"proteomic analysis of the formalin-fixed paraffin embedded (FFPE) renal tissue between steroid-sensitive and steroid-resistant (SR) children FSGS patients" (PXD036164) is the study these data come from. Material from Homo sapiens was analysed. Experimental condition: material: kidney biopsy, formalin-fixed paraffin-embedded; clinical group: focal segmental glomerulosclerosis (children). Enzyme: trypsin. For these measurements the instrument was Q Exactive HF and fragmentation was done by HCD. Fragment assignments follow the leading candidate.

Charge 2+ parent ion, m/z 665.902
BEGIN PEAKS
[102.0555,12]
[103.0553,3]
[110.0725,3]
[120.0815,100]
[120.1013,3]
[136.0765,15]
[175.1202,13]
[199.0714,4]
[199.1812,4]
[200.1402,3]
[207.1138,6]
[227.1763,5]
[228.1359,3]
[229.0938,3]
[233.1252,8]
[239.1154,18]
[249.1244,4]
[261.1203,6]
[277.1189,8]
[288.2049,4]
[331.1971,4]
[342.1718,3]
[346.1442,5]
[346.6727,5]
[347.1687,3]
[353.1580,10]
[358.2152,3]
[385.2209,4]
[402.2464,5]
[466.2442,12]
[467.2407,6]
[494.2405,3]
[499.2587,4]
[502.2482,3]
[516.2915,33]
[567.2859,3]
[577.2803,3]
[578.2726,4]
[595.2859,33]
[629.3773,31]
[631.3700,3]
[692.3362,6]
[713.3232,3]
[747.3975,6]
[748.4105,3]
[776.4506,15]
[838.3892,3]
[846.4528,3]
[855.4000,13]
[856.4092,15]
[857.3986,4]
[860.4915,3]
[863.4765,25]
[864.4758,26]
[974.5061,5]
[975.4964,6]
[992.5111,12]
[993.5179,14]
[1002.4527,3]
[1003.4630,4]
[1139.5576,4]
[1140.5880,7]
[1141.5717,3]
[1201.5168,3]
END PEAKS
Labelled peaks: 136.0765 [immonium Y], 747.3975 [y7], 227.1763 [b2], 199.1812 [a2], 331.1971 [y3], 358.2152 [b3], 860.4915 [y8]
Candidate: LLMLLPVGYPSK
Estimated probability: 70%
Measured neutral mass: 1329.789 Da
Probably mixed in: THNLEPYFESFINNLR [z=3] - 175.1202 [y1], 239.1154 [b2], 288.2049 [y2], 353.1580 [b3], 402.2464 [y3], 516.2915 [y4], 595.2859 [b5], 692.3362 [b6], 855.4000 [b7], 863.4765 [y7], 992.5111 [y8]